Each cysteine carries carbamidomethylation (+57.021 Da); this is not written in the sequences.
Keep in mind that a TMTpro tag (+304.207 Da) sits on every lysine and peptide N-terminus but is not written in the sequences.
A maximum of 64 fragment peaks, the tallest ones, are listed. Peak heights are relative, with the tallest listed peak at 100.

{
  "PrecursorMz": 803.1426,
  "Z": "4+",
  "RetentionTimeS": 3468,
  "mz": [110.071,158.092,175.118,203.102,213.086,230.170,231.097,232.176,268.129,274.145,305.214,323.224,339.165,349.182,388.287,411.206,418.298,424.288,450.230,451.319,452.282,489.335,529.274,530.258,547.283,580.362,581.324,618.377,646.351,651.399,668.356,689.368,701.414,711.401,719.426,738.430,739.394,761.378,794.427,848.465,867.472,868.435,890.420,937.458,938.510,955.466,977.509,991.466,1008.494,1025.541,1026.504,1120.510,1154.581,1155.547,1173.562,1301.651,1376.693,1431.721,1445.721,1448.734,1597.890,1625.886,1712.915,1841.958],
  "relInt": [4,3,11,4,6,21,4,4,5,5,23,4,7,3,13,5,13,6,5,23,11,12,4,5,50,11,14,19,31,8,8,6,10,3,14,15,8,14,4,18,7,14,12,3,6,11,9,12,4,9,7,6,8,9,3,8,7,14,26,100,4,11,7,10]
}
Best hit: LAETEETDKSETM(+15.99)ETEDVPTSSR - 99%
PTMs: oxidation on M13 | Elemental formula: C119[13C]14H219N29[15N]4O55S | Calculated monoisotopic mass: 3208.5426 Da | Matched intensity: 42% | Observed mass: 3208.541 Da
Peaks accounted for: 158.092 (y1-NH3); 175.118 (y1); 274.145 (y5++); 305.214 (cleaved tag); 349.182 (y3); 418.298 (b1); 450.230 (y4); 489.335 (b2); 529.274 (y5-H2O); 530.258 (y5-NH3); 547.283 (y5); 618.377 (b3); 646.351 (y6); 701.414 (b4-H2O); 719.426 (b4); 761.378 (y7); 848.465 (b5); 890.420 (y8); 977.509 (b6); 991.466 (y9); 1120.510 (y10); 1597.890 (a9); 1625.886 (b9); 1712.915 (b10); 1841.958 (b11)

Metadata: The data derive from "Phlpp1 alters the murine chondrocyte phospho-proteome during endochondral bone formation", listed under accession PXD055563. The sample comes from Mus musculus. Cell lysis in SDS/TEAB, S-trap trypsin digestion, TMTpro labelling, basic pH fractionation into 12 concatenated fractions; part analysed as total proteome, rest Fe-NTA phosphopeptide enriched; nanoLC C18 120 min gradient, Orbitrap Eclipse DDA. Sample conditions: material: chondrocytes; extract: total protein (unenriched); fraction: 09. Proteins were subjected to digestion with trypsin.